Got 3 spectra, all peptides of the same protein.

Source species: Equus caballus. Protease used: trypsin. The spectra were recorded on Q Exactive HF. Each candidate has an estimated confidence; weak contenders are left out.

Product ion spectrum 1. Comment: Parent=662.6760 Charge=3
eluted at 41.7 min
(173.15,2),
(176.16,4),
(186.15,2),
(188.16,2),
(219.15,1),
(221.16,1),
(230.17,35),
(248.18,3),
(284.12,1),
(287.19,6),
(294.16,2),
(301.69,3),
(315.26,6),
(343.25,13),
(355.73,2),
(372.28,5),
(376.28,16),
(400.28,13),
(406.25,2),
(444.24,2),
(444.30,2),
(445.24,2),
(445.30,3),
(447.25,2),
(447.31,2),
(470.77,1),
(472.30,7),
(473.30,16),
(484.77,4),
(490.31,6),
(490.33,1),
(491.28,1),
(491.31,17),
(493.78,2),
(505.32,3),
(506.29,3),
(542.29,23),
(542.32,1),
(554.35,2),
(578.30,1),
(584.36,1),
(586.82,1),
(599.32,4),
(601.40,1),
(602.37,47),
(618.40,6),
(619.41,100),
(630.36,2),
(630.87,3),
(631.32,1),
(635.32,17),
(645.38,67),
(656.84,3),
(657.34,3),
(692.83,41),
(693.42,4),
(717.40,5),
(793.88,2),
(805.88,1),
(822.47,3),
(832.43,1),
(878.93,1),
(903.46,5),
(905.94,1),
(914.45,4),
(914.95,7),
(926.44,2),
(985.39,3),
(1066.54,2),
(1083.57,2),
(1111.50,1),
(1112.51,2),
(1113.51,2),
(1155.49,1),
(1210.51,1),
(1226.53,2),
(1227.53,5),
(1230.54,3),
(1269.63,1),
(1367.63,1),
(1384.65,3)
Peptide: (tmt)-GLPGREEDADDPEK(tmt) (confidence 99%)
Fragment ions:
602.37,y3
692.83,b11++
230.17,whole tag
542.29,b8++
635.32,b10++
376.28,y1
400.28,b2
287.19,b1
717.40,y4
372.28,a2
903.46,y6
484.77,b7++
693.42,b5-NH3
505.32,y2
1384.65,b11
822.47,b6-NH3
301.69,y3++
793.88,y12++
355.73,b5++
554.35,b4
1083.57,b8
1066.54,b8-NH3
1269.63,b10
832.43,y5
584.36,y3-H2O
1367.63,b11-NH3
805.88,b13++

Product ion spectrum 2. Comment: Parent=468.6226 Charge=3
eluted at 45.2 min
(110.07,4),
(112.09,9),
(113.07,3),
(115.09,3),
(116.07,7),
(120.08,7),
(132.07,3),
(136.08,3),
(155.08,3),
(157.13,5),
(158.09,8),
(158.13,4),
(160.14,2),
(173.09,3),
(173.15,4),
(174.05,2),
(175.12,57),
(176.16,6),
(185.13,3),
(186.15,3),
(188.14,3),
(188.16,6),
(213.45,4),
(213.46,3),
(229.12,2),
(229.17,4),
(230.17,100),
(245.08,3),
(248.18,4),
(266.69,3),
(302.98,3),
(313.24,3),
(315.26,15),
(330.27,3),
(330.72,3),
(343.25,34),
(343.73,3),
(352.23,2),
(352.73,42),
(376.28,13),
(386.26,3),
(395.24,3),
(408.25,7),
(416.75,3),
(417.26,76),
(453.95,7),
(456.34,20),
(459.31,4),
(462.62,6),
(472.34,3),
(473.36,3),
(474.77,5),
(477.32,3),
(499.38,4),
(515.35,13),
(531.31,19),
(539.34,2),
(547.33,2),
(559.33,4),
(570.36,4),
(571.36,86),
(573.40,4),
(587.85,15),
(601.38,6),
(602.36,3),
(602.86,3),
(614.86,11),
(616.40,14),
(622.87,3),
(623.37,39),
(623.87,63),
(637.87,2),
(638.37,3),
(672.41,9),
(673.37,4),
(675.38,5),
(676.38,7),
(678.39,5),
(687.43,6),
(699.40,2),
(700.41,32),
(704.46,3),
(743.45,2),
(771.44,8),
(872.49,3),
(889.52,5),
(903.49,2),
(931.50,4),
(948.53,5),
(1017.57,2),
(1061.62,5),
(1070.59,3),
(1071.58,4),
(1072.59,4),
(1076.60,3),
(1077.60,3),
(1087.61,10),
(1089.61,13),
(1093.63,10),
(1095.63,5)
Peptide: (tmt)-LLDEATK(tmt)R (confidence 99%)
Fragment ions:
230.17,whole tag
571.36,b3
417.26,y5++
175.12,y1
352.73,y4++
343.25,b1
700.41,b4
456.34,b2
531.31,y7++
315.26,a1
616.40,y3-NH3
515.35,y2-NH3
112.09,immonium R-NH3
672.41,a4
771.44,b5
158.09,y1-NH3
408.25,y5-H2O++
687.43,y4-NH3
462.62,precursor-H2O+++
474.77,y6++
1061.62,y7
948.53,y6
459.31,int. TK(tmt)
931.50,y6-NH3
245.08,int. DE
173.09,int. AT
872.49,b6
343.73,y4-H2O++
266.69,y2++
155.08,int. AT-H2O
704.46,y4
743.45,a5
229.12,int. LD

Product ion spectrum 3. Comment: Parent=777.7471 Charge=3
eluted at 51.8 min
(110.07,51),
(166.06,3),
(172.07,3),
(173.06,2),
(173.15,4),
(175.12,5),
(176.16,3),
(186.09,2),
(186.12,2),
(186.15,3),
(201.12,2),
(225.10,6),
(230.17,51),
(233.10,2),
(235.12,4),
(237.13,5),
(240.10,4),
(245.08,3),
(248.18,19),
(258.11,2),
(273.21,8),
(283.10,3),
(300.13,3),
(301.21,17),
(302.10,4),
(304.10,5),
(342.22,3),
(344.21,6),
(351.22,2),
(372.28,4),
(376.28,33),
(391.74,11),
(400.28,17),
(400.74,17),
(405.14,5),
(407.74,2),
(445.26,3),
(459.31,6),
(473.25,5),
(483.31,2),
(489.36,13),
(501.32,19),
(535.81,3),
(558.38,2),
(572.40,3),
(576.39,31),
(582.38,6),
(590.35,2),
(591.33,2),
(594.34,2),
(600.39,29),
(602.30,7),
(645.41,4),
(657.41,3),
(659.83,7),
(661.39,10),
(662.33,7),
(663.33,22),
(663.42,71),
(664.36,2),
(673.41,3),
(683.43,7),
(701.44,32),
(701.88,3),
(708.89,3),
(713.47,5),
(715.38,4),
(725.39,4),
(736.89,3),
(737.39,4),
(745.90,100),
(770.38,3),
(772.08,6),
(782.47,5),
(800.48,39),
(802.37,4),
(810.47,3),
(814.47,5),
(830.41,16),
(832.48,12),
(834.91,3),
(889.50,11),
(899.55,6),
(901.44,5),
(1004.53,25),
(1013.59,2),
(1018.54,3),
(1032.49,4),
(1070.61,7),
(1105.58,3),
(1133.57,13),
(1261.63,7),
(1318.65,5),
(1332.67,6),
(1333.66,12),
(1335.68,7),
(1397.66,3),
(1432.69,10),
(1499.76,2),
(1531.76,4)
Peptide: (tmt)-AVTVTMGDEQGNVHSSLK(tmt) (confidence 99%)
Fragment ions:
663.42,y4
110.07,immonium H
230.17,whole tag
800.48,y5
376.28,y1
701.44,b5
576.39,y3
600.39,b4
1004.53,b8
501.32,b3
301.21,b1
400.74,y5++
400.28,b2
1133.57,b9
489.36,y2
832.48,b6
391.74,y5-H2O++
889.50,b7
1432.69,b12
273.21,a1
1261.63,b10
683.43,b5-H2O
1070.61,y8
899.55,y6
225.10,int. HS
772.08,precursor-NH3+++
582.38,b4-H2O
782.47,y5-H2O
814.47,b6-H2O
405.14,int. TMGD
1318.65,b11
304.10,int. MGD
237.13,int. VH
1531.76,b13
372.28,a2
240.10,int. EQ-H2O
302.10,int. GDE
645.41,y4-H2O
245.08,int. DE
572.40,a4
535.81,y8++
834.91,b14++
1105.58,a9
300.13,int. QGN
172.07,int. GN
1013.59,y7
558.38,y3-H2O
664.36,y10++
591.33,y9-NH3++
173.06,int. GD
1499.76,y12
186.09,int. QG
258.11,int. EQ
483.31,b3-H2O
233.10,int. TM
201.12,int. VT
Probable second peptide in the scan: (tmt)-NEELDAMM(ox)K(tmt)/2 at m/z 777.90, with b2 473.25, b3 602.30, b4 715.38, y4 725.39, b5 830.41, b6 901.44, b7 1032.49

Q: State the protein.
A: Ryanodine receptor 1 (RYR1, A0A3Q2ID92).